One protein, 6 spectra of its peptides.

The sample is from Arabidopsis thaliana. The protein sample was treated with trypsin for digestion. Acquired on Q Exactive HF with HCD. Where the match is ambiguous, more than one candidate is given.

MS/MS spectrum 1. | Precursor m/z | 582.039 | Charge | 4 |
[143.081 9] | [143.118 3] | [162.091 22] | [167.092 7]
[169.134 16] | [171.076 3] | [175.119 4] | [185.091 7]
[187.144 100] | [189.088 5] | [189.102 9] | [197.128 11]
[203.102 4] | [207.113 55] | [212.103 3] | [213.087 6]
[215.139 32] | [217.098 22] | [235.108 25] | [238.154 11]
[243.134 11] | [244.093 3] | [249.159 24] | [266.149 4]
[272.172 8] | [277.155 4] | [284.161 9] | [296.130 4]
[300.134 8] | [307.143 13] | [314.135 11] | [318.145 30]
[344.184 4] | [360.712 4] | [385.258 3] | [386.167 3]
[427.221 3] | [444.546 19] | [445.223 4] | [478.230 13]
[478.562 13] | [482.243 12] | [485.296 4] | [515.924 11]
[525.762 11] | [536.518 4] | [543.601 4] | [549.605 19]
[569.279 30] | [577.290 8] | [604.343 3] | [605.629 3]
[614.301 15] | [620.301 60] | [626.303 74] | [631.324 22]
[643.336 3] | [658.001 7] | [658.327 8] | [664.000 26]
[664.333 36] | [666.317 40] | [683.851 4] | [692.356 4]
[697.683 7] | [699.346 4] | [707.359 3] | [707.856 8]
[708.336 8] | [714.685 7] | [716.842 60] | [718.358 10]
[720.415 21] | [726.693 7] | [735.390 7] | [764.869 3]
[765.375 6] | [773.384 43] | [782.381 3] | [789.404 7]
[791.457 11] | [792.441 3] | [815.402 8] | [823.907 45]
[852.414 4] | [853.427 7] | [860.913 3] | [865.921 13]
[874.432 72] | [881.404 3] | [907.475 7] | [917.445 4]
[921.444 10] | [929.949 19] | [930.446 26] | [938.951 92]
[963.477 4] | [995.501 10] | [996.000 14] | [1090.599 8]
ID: FSTIETTLTH(+57.02)SSPMSYGRPR [90%]
Assigned peaks: 171.076 -> internal ST-H2O; 175.119 -> y1; 185.091 -> internal SP; 187.144 -> internal TI-CO; 189.088 -> internal ST; 197.128 -> internal TI-H2O; 203.102 -> internal TT; 207.113 -> a2; 215.139 -> internal TI; 217.098 -> b2-H2O; 235.108 -> b2; 243.134 -> internal IE; 272.172 -> y2; 318.145 -> b3-H2O; 344.184 -> internal TIE; 444.546 -> y11(3+); 478.230 -> y12(3+); 478.562 -> y12(3+) iso1; 482.243 -> y8(2+); 485.296 -> y4; 515.924 -> y13(3+); 525.762 -> y9(2+); 549.605 -> y14(3+); 569.279 -> y10(2+); 626.303 -> y16(3+); 664.000 -> y17(3+); 664.333 -> y17(3+) iso1; 666.317 -> y11(2+); 697.683 -> y18(3+); 716.842 -> y12(2+); 718.358 -> y6-NH3; 726.693 -> y19(3+); 735.390 -> y6; 764.869 -> y13-NH3(2+); 773.384 -> y13(2+); 815.402 -> y14-NH3(2+); 823.907 -> y14(2+); 865.921 -> y15-NH3(2+); 874.432 -> y15(2+); 929.949 -> y16-H2O(2+); 930.446 -> y16-NH3(2+); 938.951 -> y16(2+); 963.477 -> y8; 995.501 -> y17(2+); 996.000 -> y17(2+) iso1

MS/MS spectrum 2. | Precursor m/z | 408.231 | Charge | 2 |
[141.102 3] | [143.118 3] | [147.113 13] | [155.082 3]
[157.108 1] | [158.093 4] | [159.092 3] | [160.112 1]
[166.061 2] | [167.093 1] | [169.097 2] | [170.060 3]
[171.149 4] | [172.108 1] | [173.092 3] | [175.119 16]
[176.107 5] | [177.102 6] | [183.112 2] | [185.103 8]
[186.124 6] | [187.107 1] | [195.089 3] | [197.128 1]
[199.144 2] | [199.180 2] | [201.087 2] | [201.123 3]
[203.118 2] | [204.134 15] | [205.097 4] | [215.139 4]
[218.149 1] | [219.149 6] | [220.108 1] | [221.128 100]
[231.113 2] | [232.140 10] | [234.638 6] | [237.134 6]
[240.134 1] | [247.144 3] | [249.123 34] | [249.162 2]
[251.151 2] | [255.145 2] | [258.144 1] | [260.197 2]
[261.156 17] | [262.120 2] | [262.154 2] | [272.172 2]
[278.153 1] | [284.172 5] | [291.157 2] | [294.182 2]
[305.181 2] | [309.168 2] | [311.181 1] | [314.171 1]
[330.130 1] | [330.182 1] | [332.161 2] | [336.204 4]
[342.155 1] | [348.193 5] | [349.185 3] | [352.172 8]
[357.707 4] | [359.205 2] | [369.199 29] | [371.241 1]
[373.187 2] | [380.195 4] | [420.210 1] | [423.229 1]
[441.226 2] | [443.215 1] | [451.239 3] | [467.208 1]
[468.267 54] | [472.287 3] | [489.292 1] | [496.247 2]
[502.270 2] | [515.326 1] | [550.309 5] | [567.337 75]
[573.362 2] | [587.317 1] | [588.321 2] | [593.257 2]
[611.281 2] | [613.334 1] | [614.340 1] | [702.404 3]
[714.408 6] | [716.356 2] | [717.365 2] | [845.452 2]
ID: TFVVHGR [99%]
Assigned peaks: 157.108 -> y1-H2O; 158.093 -> y1-NH3; 167.093 -> internal HG-CO; 171.149 -> internal VV-CO; 175.119 -> y1; 195.089 -> internal HG; 199.144 -> internal VV; 219.149 -> internal FV-CO; 221.128 -> a2; 231.113 -> b2-H2O; 232.140 -> y2; 234.638 -> y4(2+); 237.134 -> internal VH; 247.144 -> internal FV; 249.123 -> b2; 284.172 -> y5(2+); 330.182 -> b3-H2O; 336.204 -> internal VVH; 348.193 -> b3; 352.172 -> y3-NH3; 357.707 -> y6(2+); 369.199 -> y3; 451.239 -> y4-NH3; 468.267 -> y4; 550.309 -> y5-NH3; 567.337 -> y5; 714.408 -> y6

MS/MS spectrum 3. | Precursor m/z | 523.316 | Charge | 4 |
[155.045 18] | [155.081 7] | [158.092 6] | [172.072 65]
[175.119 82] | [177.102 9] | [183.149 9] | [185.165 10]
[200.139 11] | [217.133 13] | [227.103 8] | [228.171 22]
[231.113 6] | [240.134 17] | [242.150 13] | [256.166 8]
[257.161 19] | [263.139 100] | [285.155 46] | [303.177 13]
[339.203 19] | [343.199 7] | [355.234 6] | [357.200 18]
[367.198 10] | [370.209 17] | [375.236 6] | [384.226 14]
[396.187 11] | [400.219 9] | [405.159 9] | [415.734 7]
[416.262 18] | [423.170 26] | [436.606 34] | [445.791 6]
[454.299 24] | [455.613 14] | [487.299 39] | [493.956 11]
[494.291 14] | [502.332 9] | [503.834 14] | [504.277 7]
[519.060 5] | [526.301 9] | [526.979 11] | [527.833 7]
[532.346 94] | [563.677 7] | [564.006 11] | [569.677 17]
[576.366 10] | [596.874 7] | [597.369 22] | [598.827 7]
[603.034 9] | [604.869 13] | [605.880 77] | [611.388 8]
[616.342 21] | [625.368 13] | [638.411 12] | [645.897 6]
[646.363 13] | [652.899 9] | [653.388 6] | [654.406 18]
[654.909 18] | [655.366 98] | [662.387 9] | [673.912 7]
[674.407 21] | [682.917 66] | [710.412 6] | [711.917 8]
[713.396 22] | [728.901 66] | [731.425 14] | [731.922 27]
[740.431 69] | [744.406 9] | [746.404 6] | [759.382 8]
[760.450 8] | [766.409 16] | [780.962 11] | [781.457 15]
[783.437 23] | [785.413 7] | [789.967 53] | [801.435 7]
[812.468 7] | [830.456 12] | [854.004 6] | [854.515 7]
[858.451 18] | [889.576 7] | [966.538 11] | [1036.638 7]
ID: GNIVKVN(+0.98)GPFGVIRPPLRR [99%]
Assigned peaks: 155.045 -> b2-NH3; 155.081 -> internal GP; 158.092 -> y1-NH3; 172.072 -> b2; 175.119 -> y1; 228.171 -> internal VK; 257.161 -> a3; 285.155 -> b3; 343.199 -> internal KVN(+0.98); 355.234 -> y9(3+); 367.198 -> b4-NH3; 384.226 -> b4; 400.219 -> internal KVN(+0.98)G; 436.606 -> y11(3+); 445.791 -> y7-NH3(2+); 454.299 -> y7(2+); 455.613 -> y12(3+); 493.956 -> y13(3+); 494.291 -> y13(3+) iso1; 503.834 -> y8(2+); 519.060 -> prec-NH3(4+); 526.979 -> y14(3+); 532.346 -> y9(2+); 569.677 -> y15(3+); 597.369 -> y10-NH3(2+); 605.880 -> y10(2+); 611.388 -> b6; 638.411 -> y5; 645.897 -> y11-NH3(2+); 654.406 -> y11(2+); 654.909 -> y11(2+) iso1; 674.407 -> y12-NH3(2+); 682.917 -> y12(2+); 731.922 -> y13-NH3(2+); 740.431 -> y13(2+); 766.409 -> b8-NH3; 781.457 -> y14-NH3(2+); 783.437 -> b8; 789.967 -> y14(2+)

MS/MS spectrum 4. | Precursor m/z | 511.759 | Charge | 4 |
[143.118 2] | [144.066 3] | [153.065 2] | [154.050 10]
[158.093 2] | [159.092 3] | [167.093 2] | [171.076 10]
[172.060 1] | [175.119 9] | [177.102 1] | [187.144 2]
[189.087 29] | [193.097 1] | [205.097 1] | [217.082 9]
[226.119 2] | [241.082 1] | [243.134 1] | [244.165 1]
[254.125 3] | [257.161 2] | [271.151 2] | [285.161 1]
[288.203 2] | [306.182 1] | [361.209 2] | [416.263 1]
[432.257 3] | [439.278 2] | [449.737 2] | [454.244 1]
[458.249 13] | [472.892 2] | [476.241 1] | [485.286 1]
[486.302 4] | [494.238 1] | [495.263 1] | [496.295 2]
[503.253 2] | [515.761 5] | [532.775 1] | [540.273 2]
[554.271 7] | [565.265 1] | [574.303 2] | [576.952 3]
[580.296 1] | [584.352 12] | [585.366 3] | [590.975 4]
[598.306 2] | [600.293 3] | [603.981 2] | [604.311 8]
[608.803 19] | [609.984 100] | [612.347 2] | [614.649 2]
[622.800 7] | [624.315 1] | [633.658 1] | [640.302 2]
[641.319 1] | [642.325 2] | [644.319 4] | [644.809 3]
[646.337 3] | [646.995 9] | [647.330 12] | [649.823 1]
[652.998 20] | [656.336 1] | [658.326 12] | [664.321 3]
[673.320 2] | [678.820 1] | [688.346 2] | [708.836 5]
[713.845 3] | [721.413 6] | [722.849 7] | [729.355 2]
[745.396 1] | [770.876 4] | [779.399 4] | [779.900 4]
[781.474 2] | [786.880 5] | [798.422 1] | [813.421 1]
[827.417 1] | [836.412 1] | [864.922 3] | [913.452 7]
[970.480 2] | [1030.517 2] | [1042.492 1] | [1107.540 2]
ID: SEGGRIEVWDH(+57.02)HAPQLR [90%]
Assigned peaks: 158.093 -> y1-NH3; 159.092 -> immonium W; 175.119 -> y1; 189.087 -> a2; 217.082 -> b2; 226.119 -> internal PQ; 243.134 -> internal IE; 257.161 -> y4(2+); 271.151 -> internal GGR; 288.203 -> y2; 361.209 -> y6(2+); 416.263 -> y3; 449.737 -> y7-NH3(2+); 458.249 -> y7(2+); 515.761 -> y8(2+); 565.265 -> b10(2+); 584.352 -> y5; 590.975 -> y14(3+); 600.293 -> y9-NH3(2+); 608.803 -> y9(2+); 609.984 -> y15(3+); 649.823 -> y10-NH3(2+); 652.998 -> y16(3+); 713.845 -> y11-H2O(2+); 721.413 -> y6; 729.355 -> b7; 779.399 -> y12(2+); 779.900 -> y12(2+) iso1; 970.480 -> y16-NH3(2+); 1030.517 -> y8

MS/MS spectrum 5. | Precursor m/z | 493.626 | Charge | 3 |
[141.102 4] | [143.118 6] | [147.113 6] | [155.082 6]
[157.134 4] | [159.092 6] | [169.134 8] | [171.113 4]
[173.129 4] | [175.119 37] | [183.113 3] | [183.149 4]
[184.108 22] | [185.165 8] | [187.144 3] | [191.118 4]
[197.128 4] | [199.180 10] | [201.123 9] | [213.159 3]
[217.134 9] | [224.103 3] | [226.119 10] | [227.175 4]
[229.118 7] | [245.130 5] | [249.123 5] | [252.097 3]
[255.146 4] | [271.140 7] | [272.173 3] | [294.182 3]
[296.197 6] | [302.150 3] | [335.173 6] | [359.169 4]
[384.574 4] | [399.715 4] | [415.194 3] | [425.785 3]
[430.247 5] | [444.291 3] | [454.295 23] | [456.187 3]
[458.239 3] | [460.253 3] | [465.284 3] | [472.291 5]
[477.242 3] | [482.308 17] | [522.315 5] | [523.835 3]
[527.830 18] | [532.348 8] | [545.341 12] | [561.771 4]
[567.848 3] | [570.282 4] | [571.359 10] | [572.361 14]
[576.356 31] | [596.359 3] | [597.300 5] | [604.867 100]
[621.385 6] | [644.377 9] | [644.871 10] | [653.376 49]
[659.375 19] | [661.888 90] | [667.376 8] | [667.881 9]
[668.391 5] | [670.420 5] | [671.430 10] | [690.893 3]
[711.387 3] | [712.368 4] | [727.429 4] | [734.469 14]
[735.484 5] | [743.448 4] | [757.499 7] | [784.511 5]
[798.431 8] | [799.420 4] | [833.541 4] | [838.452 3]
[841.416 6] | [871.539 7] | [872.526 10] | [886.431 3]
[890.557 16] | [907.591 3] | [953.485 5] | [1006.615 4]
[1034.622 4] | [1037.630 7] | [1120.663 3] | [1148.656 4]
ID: (+57.02)-VNGPFGVIRPPLR [85%]
Assigned peaks: 155.082 -> internal GP; 175.119 -> y1; 185.165 -> internal VI-CO; 213.159 -> internal VI; 217.134 -> internal PF-CO; 245.130 -> internal PF; 271.140 -> b2; 302.150 -> internal GPF; 359.169 -> internal GPFG; 384.574 -> y10(3+); 425.785 -> y7(2+); 454.295 -> y8(2+); 465.284 -> y4-NH3; 482.308 -> y4; 527.830 -> y9(2+); 567.848 -> y10-NH3(2+); 576.356 -> y10(2+); 596.359 -> y11-NH3(2+); 604.867 -> y11(2+); 621.385 -> y5-NH3; 653.376 -> y12-NH3(2+); 661.888 -> y12(2+); 734.469 -> y6-NH3; 833.541 -> y7-NH3; 890.557 -> y8-NH3; 907.591 -> y8; 1037.630 -> y9-NH3

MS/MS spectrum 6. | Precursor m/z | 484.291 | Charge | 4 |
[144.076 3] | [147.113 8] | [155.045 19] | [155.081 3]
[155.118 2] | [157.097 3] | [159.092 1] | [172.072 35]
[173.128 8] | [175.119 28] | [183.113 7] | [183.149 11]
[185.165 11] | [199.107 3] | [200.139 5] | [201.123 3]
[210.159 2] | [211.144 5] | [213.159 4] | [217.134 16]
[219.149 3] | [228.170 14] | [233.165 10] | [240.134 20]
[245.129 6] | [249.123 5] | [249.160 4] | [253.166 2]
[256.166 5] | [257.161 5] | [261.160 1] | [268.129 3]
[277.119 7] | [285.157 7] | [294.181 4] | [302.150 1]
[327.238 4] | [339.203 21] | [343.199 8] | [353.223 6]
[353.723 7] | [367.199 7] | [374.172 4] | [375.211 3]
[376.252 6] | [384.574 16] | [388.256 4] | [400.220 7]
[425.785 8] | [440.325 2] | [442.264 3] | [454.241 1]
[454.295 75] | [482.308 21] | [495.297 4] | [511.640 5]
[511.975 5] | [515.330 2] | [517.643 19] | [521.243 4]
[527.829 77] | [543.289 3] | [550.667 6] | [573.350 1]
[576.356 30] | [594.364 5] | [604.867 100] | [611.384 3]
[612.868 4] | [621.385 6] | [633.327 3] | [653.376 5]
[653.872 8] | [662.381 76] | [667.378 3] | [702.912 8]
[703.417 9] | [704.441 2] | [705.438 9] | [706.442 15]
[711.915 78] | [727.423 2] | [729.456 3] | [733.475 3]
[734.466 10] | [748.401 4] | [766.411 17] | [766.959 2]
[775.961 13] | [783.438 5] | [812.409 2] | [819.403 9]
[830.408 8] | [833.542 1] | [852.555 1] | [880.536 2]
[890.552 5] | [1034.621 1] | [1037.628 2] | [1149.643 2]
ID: GNIVKVN(+0.98)GPFGVIRPPLR [99%]
Assigned peaks: 144.076 -> a2; 155.045 -> b2-NH3; 155.081 -> internal GP; 157.097 -> internal GV; 172.072 -> b2; 175.119 -> y1; 183.149 -> internal PL-CO; 185.165 -> internal IV-CO; 211.144 -> internal PL; 213.159 -> internal IV; 217.134 -> internal PF-CO; 228.170 -> internal VK; 245.129 -> internal PF; 257.161 -> a3; 268.129 -> b3-NH3; 285.157 -> b3; 302.150 -> internal GPF; 327.238 -> internal VKV; 343.199 -> internal KVN(+0.98); 367.199 -> b4-NH3; 376.252 -> y6(2+); 384.574 -> y10(3+); 400.220 -> internal KVN(+0.98)G; 425.785 -> y7(2+); 440.325 -> internal IVKV; 442.264 -> internal VKVN(+0.98); 454.295 -> y8(2+); 482.308 -> y4; 495.297 -> b5-NH3; 517.643 -> y14(3+); 527.829 -> y9(2+); 550.667 -> y15(3+); 576.356 -> y10(2+); 594.364 -> b6-NH3; 604.867 -> y11(2+); 611.384 -> b6; 621.385 -> y5-NH3; 653.872 -> y12-NH3(2+); 662.381 -> y12(2+); 711.915 -> y13(2+); 734.466 -> y6-NH3; 766.411 -> b8-NH3; 775.961 -> y14(2+); 783.438 -> b8; 833.542 -> y7-NH3; 890.552 -> y8-NH3; 1037.628 -> y9-NH3

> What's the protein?
12S seed storage protein CRB (CRB, P15456).

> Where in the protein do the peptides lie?
SEGGRIEVWDHHAPQLR (46-62), TFVVHGR (90-96), GNIVKVNGPFGVIRPPLR (239-256), GNIVKVNGPFGVIRPPLRR (239-257), VNGPFGVIRPPLR (244-256), FSTIETTLTHSSPMSYGRPR (435-454).

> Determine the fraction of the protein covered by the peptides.
Out of 455 residues, 63; that is 14%.